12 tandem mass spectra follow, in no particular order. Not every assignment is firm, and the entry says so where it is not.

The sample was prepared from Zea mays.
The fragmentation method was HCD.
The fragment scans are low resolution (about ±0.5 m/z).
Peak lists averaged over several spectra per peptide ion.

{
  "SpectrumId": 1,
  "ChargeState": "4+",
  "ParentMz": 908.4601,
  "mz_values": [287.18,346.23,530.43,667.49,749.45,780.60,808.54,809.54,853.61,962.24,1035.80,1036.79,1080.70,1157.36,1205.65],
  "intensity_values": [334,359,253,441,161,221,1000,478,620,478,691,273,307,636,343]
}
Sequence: APIAVGDALPDGQLGWFDENDQLQQVSVHALAAGK
Chance of being right: 0.90
Alternative assignments: n/a
Ions assigned: y4 (346.23), y6 (530.43), y7 (667.49), y8-NH3 (749.45), a9 (780.60), b9 (808.54), b9 M+1 (809.54), y9 (853.61), y18^2+ (962.24), y19^2+ (1035.80), y11 (1080.70), y21^2+ (1157.36), b13 (1205.65)

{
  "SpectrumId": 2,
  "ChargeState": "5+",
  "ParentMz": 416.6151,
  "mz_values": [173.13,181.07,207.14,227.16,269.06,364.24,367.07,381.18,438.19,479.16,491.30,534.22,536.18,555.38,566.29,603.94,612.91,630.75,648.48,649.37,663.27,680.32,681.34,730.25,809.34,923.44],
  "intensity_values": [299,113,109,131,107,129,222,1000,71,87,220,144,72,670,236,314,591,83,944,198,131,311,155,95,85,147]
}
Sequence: EGQSIGVIADGEDKNGKPHK
Chance of being right: 0.90
Alternative assignments: n/a
Ions assigned: y3-NH3 (364.24), y3 (381.18), y4-H2O (491.30), y10^2+ (555.38), y5 (566.29), y11-H2O^2+ (603.94), y11^2+ (612.91), y12^2+ (648.48), y6-NH3 (663.27), y6 (680.32), y6 M+1 (681.34), y8 (923.44)

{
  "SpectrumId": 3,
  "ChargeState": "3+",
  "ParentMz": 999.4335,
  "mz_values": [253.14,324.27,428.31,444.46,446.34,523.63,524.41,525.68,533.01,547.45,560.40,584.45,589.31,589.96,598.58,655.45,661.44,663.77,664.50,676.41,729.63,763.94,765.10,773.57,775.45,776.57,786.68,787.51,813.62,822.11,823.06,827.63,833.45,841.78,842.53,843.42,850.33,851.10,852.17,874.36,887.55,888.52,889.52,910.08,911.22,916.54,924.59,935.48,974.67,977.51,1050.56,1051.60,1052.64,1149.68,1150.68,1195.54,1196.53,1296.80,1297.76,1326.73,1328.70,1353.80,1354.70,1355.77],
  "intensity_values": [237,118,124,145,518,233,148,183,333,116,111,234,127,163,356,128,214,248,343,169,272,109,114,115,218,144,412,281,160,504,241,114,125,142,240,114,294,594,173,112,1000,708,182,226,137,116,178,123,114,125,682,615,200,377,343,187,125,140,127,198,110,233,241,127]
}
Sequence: DHASQHVSDSMMMN(deam)AGFVYPENTPTTK
Chance of being right: 0.95
Alternative assignments: n/a
Ions assigned: b2 (253.14), b3 (324.27), y4-H2O (428.31), y8^2+ (444.46), y4 (446.34), b10^2+ (533.01), y5 (547.45), b11^2+ (598.58), y6 (661.44), b12^2+ (663.77), b6 (676.41), b13^2+ (729.63), b7 (775.45), b14^2+ (786.68), b15-H2O^2+ (813.62), b15^2+ (822.11), b16^2+ (851.10), y8 (887.55), y8 M+1 (888.52), b17^2+ (924.59), b9 (977.51), y9 (1050.56), y10 (1149.68), y10 M+1 (1150.68), b11 (1195.54), b11 M+1 (1196.53), y11 (1296.80), y11 M+1 (1297.76), b12 (1326.73), y12 (1353.80), y12 M+1 (1354.70)

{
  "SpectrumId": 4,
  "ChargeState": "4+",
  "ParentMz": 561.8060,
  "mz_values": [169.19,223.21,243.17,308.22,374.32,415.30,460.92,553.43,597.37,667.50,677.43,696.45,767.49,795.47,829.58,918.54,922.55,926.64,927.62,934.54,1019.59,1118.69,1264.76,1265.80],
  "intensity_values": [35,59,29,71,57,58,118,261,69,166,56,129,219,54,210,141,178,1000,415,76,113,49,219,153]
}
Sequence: DAVVEESHLPQLPYLHAVVK
Chance of being right: 0.90
Alternative assignments: n/a
Ions assigned: b2-H2O (169.19), y7^2+ (415.30), y5 (553.43), b18^3+ (667.50), y7 (829.58), y8 (926.64), y8 M+1 (927.62), y11 (1264.76), y11 M+1 (1265.80)

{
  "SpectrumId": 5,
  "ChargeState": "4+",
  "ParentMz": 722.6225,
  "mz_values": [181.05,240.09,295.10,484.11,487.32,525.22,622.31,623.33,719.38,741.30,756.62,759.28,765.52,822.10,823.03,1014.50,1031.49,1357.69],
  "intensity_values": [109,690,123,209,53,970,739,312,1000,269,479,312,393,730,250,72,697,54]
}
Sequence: EKPSTDTPTSSLLQN(deam)QKPSQPPPPPSK
Chance of being right: 0.40
Alternative assignments: EKPSTDTPTSSLLQ(deam)NQKPSQPPPPPSK (confidence 0.25); EKPSTDTPTSSLLQNQ(deam)KPSQPPPPPSK (confidence 0.20)
Ions assigned, taking the likeliest candidate: b2-H2O (240.09), y5 (525.22), y6 (622.31), y6 M+1 (623.33), y7 (719.38), b7-H2O (741.30), b7 (759.28), y14^2+ (765.52), y15^2+ (822.10), y10-NH3 (1014.50), y10 (1031.49), b13 (1357.69)

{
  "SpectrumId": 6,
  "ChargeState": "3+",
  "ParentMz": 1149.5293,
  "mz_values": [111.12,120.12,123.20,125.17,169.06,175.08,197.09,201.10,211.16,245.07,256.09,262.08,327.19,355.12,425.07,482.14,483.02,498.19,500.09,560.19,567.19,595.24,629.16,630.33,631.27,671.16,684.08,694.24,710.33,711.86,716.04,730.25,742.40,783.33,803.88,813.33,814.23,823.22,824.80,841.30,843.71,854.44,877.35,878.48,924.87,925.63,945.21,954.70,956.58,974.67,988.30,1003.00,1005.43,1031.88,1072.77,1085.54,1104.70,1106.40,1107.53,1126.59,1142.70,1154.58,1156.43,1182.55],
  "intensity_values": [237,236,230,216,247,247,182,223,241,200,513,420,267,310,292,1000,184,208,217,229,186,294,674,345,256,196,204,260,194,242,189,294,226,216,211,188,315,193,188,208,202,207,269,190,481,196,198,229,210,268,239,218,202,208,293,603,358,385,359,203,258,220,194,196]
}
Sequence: AALVADEIAEQAEFFSFGTN(deam)DLTQM(ox)TFGYSR
Chance of being right: 0.65
Alternative assignments: AALVADEIAEQ(deam)AEFFSFGTNDLTQM(ox)TFGYSR (confidence 0.25)
Ions assigned, taking the likeliest candidate: immonium F (120.12), y1 (175.08), y2-NH3 (245.07), b3 (256.09), y2 (262.08), a4 (327.19), b4 (355.12), y3 (425.07), y4 (482.14), y4 M+1 (483.02), y5 (629.16), y5 M+1 (630.33), y6 (730.25), b8 (783.33), b9 (854.44), y7 (877.35), y7 M+1 (878.48), y8-NH3 (988.30), y8 (1005.43), y9 (1106.40), b12 (1182.55)

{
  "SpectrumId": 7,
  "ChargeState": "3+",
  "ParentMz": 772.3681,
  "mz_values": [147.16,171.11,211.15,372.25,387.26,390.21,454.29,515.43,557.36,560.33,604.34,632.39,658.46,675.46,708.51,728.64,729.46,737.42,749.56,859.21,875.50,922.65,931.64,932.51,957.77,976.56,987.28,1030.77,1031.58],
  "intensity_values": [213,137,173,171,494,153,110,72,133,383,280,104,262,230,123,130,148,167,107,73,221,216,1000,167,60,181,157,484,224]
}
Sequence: AALPTPQHAEADHTEAAVDENK
Chance of being right: 0.90
Alternative assignments: n/a
Ions assigned: y1 (147.16), y3-H2O (372.25), y3 (390.21), b5 (454.29), y10^2+ (557.36), y5 (604.34), y6 (675.46), y7-NH3 (729.46), y8 (875.50), y17-H2O^2+ (922.65), y17^2+ (931.64), y9 (976.56), y19^2+ (1030.77)

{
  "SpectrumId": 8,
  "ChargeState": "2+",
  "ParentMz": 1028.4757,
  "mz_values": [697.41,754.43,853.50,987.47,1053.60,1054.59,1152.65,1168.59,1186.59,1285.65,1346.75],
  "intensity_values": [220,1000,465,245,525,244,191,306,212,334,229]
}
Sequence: C(cam)GTYLDHGVTVVGYGSEGGK
Chance of being right: 0.90
Alternative assignments: n/a
Ions assigned: y7 (697.41), y8 (754.43), y9 (853.50), y11 (1053.60), y11 M+1 (1054.59), y12 (1152.65), b11-NH3 (1186.59), y14 (1346.75)

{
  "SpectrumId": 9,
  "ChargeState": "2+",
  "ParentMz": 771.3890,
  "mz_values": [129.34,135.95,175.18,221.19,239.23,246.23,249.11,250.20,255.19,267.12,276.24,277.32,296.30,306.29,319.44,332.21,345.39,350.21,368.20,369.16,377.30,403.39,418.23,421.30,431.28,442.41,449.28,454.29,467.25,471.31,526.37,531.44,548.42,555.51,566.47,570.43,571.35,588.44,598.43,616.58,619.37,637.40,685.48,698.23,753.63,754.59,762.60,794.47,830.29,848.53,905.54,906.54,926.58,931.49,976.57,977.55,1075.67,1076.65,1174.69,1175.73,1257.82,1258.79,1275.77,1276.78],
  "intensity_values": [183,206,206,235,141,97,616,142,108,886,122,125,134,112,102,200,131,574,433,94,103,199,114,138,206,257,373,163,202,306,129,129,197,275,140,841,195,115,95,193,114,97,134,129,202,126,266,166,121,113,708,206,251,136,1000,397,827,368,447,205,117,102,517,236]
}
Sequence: EHTVVAGYDVPAGAR
Chance of being right: 0.99
Alternative assignments: n/a
Species: Zea mays
Ions assigned: y1 (175.18), a2 (239.23), y2 (246.23), b2-H2O (249.11), b2 (267.12), b3-H2O (350.21), b3 (368.20), b3 M+1 (369.16), b4-H2O (449.28), y5-NH3 (454.29), b4 (467.25), y5 (471.31), b5-H2O (548.42), b5 (566.47), y6 (570.43), y6 M+1 (571.35), b6-H2O (619.37), b6 (637.40), y7 (685.48), precursor-H2O^2+ (762.60), y8 (848.53), y9 (905.54), y9 M+1 (906.54), y10 (976.57), y10 M+1 (977.55), y11 (1075.67), y11 M+1 (1076.65), y12 (1174.69), y12 M+1 (1175.73), y13 (1275.77), y13 M+1 (1276.78)

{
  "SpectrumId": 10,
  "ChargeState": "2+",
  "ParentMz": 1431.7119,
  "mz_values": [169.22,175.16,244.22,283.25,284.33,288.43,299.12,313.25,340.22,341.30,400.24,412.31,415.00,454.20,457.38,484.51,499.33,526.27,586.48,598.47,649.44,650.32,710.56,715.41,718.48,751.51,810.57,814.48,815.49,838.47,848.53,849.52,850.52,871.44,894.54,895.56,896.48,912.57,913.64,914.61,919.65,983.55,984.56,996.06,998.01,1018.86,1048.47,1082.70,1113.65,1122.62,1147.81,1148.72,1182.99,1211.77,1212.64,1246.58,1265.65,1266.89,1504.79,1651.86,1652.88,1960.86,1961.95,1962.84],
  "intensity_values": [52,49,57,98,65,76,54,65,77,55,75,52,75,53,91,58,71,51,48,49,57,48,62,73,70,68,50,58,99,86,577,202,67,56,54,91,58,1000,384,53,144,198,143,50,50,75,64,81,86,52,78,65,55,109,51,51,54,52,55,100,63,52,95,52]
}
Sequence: AAVAWGPGQPLVM(ox)EEVEVAPPGPM(ox)EIR
Chance of being right: 0.99
Alternative assignments: n/a
Ions assigned: y1 (175.16), y2 (288.43), b4 (313.25), y3-NH3 (400.24), b5 (499.33), b8 (710.56), y6 (718.48), a9 (810.57), y7 (815.49), b9 (838.47), y8-H2O (894.54), y8-NH3 (895.56), y8-NH3 M+1 (896.48), y8 (912.57), y8 M+1 (913.64), y9 (983.55), y9 M+1 (984.56), y10 (1082.70), b12 (1147.81), b12 M+1 (1148.72), y11 (1211.77), y11 M+1 (1212.64), b16 (1651.86), b16 M+1 (1652.88)

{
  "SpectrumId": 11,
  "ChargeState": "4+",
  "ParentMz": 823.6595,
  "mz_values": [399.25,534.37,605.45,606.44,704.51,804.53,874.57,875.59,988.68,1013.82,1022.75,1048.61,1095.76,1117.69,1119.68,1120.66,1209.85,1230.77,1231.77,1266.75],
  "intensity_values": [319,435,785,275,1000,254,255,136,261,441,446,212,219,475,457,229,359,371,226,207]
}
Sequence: DLAVLVHDQGAM(ox)IDDIDSHIENAVVATSQAK
Chance of being right: 0.90
Alternative assignments: n/a
Ions assigned: b4 (399.25), y5 (534.37), y6 (605.45), y6 M+1 (606.44), y7 (704.51), y23-H2O^3+ (804.53), y9 (874.57), y9 M+1 (875.59), y10 (988.68), y19^2+ (1013.82), b19-H2O^2+ (1022.75), b10 (1048.61), y11 (1117.69), b11 (1119.68), b11 M+1 (1120.66), b22^2+ (1209.85), y12 (1230.77), y12 M+1 (1231.77), b12 (1266.75)

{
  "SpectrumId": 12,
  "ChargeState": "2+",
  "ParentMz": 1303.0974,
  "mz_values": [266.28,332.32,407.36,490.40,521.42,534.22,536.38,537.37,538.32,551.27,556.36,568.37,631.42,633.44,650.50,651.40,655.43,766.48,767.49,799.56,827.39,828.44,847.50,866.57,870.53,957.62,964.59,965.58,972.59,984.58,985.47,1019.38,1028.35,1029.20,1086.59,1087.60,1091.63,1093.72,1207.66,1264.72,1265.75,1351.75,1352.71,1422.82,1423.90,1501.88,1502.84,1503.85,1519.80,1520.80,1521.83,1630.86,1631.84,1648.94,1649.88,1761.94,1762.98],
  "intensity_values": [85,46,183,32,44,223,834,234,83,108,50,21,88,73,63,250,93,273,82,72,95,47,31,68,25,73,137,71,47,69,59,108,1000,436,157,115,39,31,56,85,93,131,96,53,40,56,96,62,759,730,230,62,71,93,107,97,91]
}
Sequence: C(cam)FENPPVLEPASGGGEVVDDFGGQK
Chance of being right: 0.99
Alternative assignments: n/a
Ions assigned: y3 (332.32), b4-NH3 (534.22), y5 (536.38), y5 M+1 (537.37), b4 (551.27), b5-NH3 (631.42), y6-H2O (633.44), y6 (651.40), y7 (766.48), y7 M+1 (767.49), b7-NH3 (827.39), b7-NH3 M+1 (828.44), y8-H2O (847.50), b8 (957.62), y9 (964.59), y9 M+1 (965.58), y21^2+ (1028.35), b9 (1086.59), b9 M+1 (1087.60), y10 (1093.72), y12 (1207.66), y13 (1264.72), y14 (1351.75), y14 M+1 (1352.71), y15 (1422.82), y15 M+1 (1423.90), y16-H2O (1501.88), y16-NH3 (1502.84), y16-NH3 M+1 (1503.85), y16 (1519.80), y16 M+1 (1520.80), y17-H2O (1630.86), y17-NH3 (1631.84), y17 (1648.94), y17 M+1 (1649.88), y18 (1761.94), y18 M+1 (1762.98)